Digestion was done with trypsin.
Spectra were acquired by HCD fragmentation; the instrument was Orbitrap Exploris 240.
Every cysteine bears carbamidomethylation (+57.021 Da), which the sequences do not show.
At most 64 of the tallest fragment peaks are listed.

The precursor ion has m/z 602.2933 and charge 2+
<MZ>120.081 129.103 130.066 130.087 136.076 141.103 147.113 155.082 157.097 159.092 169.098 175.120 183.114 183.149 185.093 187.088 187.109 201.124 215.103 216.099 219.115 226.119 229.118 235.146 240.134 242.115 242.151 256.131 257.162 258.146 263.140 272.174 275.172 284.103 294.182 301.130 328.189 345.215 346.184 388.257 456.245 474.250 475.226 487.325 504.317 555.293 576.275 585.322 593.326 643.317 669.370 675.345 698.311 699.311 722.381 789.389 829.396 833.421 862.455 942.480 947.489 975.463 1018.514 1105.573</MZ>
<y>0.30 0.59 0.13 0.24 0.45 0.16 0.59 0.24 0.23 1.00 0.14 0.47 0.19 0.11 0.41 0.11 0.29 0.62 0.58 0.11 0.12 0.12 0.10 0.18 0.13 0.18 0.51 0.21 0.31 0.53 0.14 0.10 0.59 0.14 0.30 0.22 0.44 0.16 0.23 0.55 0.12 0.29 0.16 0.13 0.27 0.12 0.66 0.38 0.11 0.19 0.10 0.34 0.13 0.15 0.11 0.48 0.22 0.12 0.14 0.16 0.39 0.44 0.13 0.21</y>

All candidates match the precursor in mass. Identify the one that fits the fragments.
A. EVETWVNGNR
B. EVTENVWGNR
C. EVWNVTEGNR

The answer is EVWNVTEGNR, option C. The matched b and y ions number 4 for A, 4 for B and 8 for C.

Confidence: 0.99
Ion assignments: 159.092 [imm W], 576.275 [y5], 201.124 [a2], 789.389 [y7], 175.120 [y1], 975.463 [y8], 675.345 [y6], 346.184 [y3], 475.226 [y4], 229.118 [b2]